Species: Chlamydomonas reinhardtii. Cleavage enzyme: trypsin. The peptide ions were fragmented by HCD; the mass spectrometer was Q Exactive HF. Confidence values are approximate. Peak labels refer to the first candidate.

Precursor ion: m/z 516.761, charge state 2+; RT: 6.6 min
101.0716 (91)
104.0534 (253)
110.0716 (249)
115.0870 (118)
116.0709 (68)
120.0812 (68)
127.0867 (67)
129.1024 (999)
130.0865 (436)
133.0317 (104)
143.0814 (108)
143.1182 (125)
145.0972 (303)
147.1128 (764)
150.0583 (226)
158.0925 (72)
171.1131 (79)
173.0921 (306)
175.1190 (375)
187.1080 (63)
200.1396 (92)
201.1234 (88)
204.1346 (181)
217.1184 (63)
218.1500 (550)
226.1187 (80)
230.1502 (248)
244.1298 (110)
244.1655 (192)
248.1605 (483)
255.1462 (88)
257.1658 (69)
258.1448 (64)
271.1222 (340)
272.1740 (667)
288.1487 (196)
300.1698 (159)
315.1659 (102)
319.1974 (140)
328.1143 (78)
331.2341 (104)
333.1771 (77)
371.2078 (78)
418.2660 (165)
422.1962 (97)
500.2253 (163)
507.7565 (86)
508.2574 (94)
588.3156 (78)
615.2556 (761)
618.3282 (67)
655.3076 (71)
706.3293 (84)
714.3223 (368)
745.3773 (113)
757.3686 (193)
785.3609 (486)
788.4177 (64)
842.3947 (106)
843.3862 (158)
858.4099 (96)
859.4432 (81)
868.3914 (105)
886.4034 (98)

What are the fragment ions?
104.0534 imm. M | 129.1024 y1-H2O+ | 130.0865 y1-NH3+ | 143.1182 int(VA-CO) | 145.0972 int(AT-CO) | 147.1128 y1+ | 171.1131 int(VA) | 173.0921 int(AT) | 201.1234 y4-NH3++ | 230.1502 y2-H2O+ | 248.1605 y2+ | 258.1448 y5-H2O++ | 271.1222 b2-NH3+ | 288.1487 b2+ | 319.1974 y3+ | 328.1143 int(PDD) | 418.2660 y4+ | 500.2253 b4+ | 507.7565 prec-H2O++ | 508.2574 prec-H2O++ M+1 | 615.2556 b5+ | 714.3223 b6+ | 745.3773 y7+ | 757.3686 a7+ | 785.3609 b7+ | 858.4099 a8+ | 868.3914 b8-H2O+ | 886.4034 b8+

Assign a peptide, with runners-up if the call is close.
MRPDDVATK
Reliability: 0.99
Alternative assignments: none found